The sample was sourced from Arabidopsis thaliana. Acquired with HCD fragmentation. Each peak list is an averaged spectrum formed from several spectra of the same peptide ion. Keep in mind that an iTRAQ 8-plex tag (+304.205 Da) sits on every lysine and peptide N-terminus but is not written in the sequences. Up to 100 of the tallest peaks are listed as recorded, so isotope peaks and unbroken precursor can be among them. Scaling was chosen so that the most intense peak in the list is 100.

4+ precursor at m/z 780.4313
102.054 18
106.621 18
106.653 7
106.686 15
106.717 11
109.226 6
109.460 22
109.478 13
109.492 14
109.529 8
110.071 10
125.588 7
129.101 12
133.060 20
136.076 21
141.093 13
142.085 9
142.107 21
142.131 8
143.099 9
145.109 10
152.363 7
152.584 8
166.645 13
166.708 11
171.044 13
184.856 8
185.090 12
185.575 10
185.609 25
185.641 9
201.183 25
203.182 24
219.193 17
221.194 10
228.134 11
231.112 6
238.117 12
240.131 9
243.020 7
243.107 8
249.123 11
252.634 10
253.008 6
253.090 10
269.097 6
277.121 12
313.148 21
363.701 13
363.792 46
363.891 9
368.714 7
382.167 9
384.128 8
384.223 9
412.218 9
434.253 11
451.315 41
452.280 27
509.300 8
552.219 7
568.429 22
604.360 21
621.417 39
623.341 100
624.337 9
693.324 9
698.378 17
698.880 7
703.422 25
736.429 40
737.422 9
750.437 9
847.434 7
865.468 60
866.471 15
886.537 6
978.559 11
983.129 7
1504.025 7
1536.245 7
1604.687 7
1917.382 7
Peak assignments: 451.32: y1, 621.42: y3, 452.28: b1, 509.30: b2, 623.34: b3, 736.43: b4, 865.47: b5, 978.56: b6, 228.13: int. AGV, 243.11: int. GQG, 313.15: int. PSAG, 384.22: int. GVLN, 412.22: int. PSAGV, 102.05: Imm-E, 136.08: Imm-Y, 624.34: b3 isotope, 737.42: b4 isotope, 866.47: b5 isotope
Leading candidate: FGNIEISPSAGVLNYGQGLFEGLK [probable, 90%]
PTMs: only the fixed ones | Molecular formula: C129[13C]14H224N34[15N]2O41 | Backbone bonds with an ion: 8 of 23 | Taxon: Arabidopsis thaliana